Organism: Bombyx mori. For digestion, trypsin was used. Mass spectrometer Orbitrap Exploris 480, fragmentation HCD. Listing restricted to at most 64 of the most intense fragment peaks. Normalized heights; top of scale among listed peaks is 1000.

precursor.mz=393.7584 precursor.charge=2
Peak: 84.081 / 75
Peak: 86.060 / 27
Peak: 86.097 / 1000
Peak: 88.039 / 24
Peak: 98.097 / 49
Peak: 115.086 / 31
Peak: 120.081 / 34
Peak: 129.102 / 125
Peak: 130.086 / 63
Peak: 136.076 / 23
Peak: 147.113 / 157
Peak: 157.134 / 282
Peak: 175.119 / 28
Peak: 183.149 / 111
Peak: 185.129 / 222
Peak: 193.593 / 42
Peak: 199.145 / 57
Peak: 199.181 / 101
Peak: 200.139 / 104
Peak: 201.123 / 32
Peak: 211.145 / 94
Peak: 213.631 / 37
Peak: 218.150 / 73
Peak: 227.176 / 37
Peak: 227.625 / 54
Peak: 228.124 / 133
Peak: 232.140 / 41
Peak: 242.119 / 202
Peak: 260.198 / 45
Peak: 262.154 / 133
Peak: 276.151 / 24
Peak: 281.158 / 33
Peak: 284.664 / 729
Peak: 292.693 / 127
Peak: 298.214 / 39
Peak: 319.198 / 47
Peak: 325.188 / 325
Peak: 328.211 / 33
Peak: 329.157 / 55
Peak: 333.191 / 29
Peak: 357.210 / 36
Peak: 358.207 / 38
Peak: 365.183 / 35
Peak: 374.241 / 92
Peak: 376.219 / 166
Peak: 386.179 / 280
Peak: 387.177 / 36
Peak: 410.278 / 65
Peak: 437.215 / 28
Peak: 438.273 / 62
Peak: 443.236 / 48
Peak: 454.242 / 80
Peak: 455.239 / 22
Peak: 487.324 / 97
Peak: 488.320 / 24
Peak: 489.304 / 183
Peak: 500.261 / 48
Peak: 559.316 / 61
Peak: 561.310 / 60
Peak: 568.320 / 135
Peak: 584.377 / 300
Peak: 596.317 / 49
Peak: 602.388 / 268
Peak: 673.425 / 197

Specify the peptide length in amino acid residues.
The peptide is 8 residues long.

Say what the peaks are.
y1 = 147.113, y2 = 218.150, y3 = 319.198, y4 = 376.219, y5 = 489.304, y6 = 602.388, y7 = 673.425, b2 = 185.129, b3 = 298.214, y1-H2O = 129.102, y1-NH3 = 130.086, y2-H2O = 200.139, y2-NH3 = 201.123, y4-H2O = 358.207, y6-H2O = 584.377, y6-H2O++ = 292.693, y7-H2O++ = 328.211, a2 = 157.134, int. LL-CO = 199.181, int. LL = 227.176, imm K-NH3 = 84.081, imm L/I = 86.097

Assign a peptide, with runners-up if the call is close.
* LALLGTAK	99%
Probably mixed in: GDRGPIPLNIK/3 at m/z 393.90, with y2 = 260.198, b3 = 329.157, y3 = 374.241, b4 = 386.179, y4 = 487.324, b6 = 596.317